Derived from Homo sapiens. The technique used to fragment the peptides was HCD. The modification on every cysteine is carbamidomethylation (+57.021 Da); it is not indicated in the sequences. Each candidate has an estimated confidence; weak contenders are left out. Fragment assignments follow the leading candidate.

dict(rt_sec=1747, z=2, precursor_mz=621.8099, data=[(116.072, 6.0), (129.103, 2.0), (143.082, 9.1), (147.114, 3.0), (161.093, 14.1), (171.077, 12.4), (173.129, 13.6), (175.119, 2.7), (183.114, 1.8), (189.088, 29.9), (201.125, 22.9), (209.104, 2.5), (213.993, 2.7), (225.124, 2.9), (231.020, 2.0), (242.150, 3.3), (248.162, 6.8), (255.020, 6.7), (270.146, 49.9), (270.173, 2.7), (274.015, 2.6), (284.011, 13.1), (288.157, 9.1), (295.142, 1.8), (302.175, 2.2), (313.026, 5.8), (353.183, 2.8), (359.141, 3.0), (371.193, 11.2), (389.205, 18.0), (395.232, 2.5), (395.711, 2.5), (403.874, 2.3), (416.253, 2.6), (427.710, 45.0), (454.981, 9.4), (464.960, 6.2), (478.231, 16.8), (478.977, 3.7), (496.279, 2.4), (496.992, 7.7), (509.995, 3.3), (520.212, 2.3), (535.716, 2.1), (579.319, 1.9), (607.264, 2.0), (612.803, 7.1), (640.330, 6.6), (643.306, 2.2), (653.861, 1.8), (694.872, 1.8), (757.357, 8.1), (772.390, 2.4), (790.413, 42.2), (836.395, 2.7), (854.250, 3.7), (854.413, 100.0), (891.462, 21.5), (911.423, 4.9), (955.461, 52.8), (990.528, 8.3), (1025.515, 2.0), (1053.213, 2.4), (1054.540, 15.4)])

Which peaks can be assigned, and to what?
147.114: y1 +K, 248.162: y2 +T, 395.232: y3 +F, 496.279: y4 +T, 757.357: y6 +NM(ox), 854.413: y7 +P, 427.710: y7^2+, 955.461: y8 +T, 478.231: y8^2+, 189.088: b2 +ST, 288.157: b3 +V, 389.205: b4 +T, 129.103: y1-H2O, 579.319: y5-CH4SO, 790.413: y7-CH4SO, 836.395: y7-H2O, 395.711: y7-CH4SO^2+, 891.462: y8-CH4SO, 990.528: y9-CH4SO, 171.077: b2-H2O, 270.146: b3-H2O, 371.193: b4-H2O, 161.093: a2, 612.803: p-H2O^2+, 173.129: int(TV-CO), 183.114: int(TV-H2O), 201.125: int(TV), 302.175: int(TVT), 359.141: int(PNM(ox))

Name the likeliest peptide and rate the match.
1) STVTPNM(ox)TFTK: 99%

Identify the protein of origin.
Homer protein homolog 3 (HOMER3, Q9NSC5), residues 62 to 72.

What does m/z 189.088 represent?
m/z 189.088 corresponds to b2, i.e. the first 2 residues (ST), charge 1+.